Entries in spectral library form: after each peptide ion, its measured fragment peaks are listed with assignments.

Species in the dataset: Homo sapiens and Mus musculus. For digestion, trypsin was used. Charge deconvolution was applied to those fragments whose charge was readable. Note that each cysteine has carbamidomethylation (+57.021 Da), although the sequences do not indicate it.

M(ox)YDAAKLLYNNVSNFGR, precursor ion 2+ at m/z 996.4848
<pre>
120.081 / 0.027 <immonium F>
129.102 / 0.067
136.075 / 0.023 <immonium Y>
157.132 / 0.011
169.085 / 0.012
175.118 / 0.026 <y1>
185.127 / 0.036
185.163 / 0.010
298.210 / 0.035
426.130 / 0.031 <b3>
435.222 / 0.011
444.224 / 0.027
445.246 / 0.057
497.170 / 0.024 <b4>
568.204 / 0.028 <b5>
580.284 / 0.011 <y5>
745.389 / 0.010 <b7-CH4SO>
746.392 / 0.026
754.430 / 0.011
783.915 / 0.011 <y14^2+>
793.385 / 0.011 <y7>
809.387 / 0.021 <b7>
848.946 / 0.010
862.405 / 0.158
907.437 / 0.041 <y8>
922.464 / 0.045 <b8>
942.493 / 0.018
951.462 / 0.024
964.477 / 0.142 <prec-CH4SO^2+>
965.981 / 0.035
976.486 / 0.019
977.490 / 0.019
987.967 / 0.027 <prec-NH3^2+>
991.451 / 0.032
998.498 / 0.036
1041.628 / 0.016
1070.498 / 0.076 <y9>
1104.526 / 0.012
1108.058 / 0.011
1159.542 / 0.010
1183.577 / 0.075 <y10>
1219.553 / 0.022
1296.661 / 0.071 <y11>
1318.635 / 0.014
1424.760 / 0.024 <y12>
1454.699 / 0.201
1571.844 / 0.205
1637.807 / 0.014
1910.928 / 0.017
1928.966 / 0.191
1991.953 / 1.000 <prec>
2059.074 / 0.017
</pre>
Confidence in the match: 99%

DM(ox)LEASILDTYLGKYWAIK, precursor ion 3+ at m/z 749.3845
<pre>
101.060 / 0.088
101.071 / 0.099
102.055 / 0.099 <immonium E>
113.060 / 0.109
120.081 / 0.166
123.080 / 0.124
129.102 / 0.226 <y1-H2O>
130.085 / 0.112 <y1-NH3>
136.075 / 0.177 <immonium Y>
147.112 / 0.211 <y1>
169.085 / 0.111
171.076 / 0.168
173.128 / 0.083 <internal-SI-CO>
182.044 / 0.658
187.144 / 0.425
199.070 / 0.121 <b2-CH4SO>
201.122 / 0.080 <internal-SI>
215.138 / 0.503 <internal-LE-CO>
228.133 / 0.069
243.133 / 0.149 <internal-LE>
246.042 / 0.179
260.196 / 0.123 <y2>
263.068 / 0.921 <b2>
314.206 / 0.082 <y3-NH3>
351.176 / 0.070
365.189 / 0.074
376.150 / 0.250 <b3>
379.170 / 0.129
383.191 / 0.067
393.186 / 0.077
425.212 / 0.100
428.248 / 0.068
505.196 / 0.074 <b4>
536.301 / 0.096
607.344 / 0.154
678.374 / 0.443
728.053 / 0.135 <prec-CH4SO^3+>
730.345 / 0.067
735.895 / 0.093 <y12^2+>
751.373 / 0.146
791.464 / 0.213
792.454 / 0.161 <y13^2+>
849.414 / 0.345
865.494 / 0.235 <y7>
904.549 / 0.105
920.453 / 0.114
974.535 / 0.228
978.582 / 0.093 <y8>
1005.598 / 0.264
1007.474 / 0.231
1242.664 / 0.085 <y10>
1357.724 / 0.116 <y11>
1358.693 / 0.082
1386.743 / 0.085
1470.768 / 0.128
1584.877 / 0.127
1670.906 / 0.422 <y14>
1741.940 / 0.860 <y15>
1852.956 / 0.164 <y16-H2O>
1870.989 / 0.798 <y16>
1984.074 / 1.000 <y17>
2105.129 / 0.075
2164.127 / 0.139
2183.128 / 0.275
</pre>
Confidence in the match: 99%

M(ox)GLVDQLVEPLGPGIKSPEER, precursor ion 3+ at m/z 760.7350
<pre>
101.071 / 0.092 <immonium Q>
110.071 / 0.056
120.080 / 0.215
129.102 / 0.180
136.075 / 0.166
147.112 / 0.036
159.091 / 0.036
173.128 / 0.066
175.119 / 0.053 <y1>
185.164 / 0.042
201.122 / 0.035
205.063 / 0.125 <b2>
227.175 / 0.049
242.149 / 0.052 <internal-QL>
244.164 / 0.039
290.152 / 0.086 <a3>
294.143 / 0.062
304.160 / 0.047 <y2>
318.147 / 0.304 <b3>
370.206 / 0.039
387.198 / 0.078
399.198 / 0.145
415.193 / 0.044 <y3-H2O>
417.212 / 0.058 <b4>
445.246 / 0.040
456.242 / 0.042 <internal-LVDQ>
468.315 / 0.043
596.380 / 0.045
648.328 / 0.052
696.356 / 0.036 <y13-NH3^2+>
739.401 / 0.053 <prec-CH4SO^3+>
745.383 / 0.068 <y6>
754.407 / 0.148 <y14^2+>
762.412 / 0.133
763.431 / 0.045
818.406 / 0.050
826.418 / 0.036
866.470 / 0.047 <y16-NH3^2+>
866.956 / 0.041 <b17-H2O^2+>
894.944 / 0.039
895.430 / 0.036
934.474 / 0.042
974.482 / 0.035
994.515 / 0.080
1069.560 / 0.141 <y10>
1122.551 / 0.043
1279.693 / 0.408 <y12>
1389.717 / 0.052
1408.739 / 0.125 <y13>
1508.795 / 0.171
1520.811 / 0.283
1620.895 / 0.159 <y15>
1686.816 / 0.044
1747.938 / 0.133
1751.893 / 0.035
1863.972 / 0.658 <y17>
1903.975 / 0.039
1963.037 / 0.486 <y18>
1980.035 / 0.044
2010.072 / 1.000
2076.097 / 0.037
2088.016 / 0.051
2275.169 / 0.053
2280.176 / 0.094 <prec>
</pre>
Confidence in the match: 99%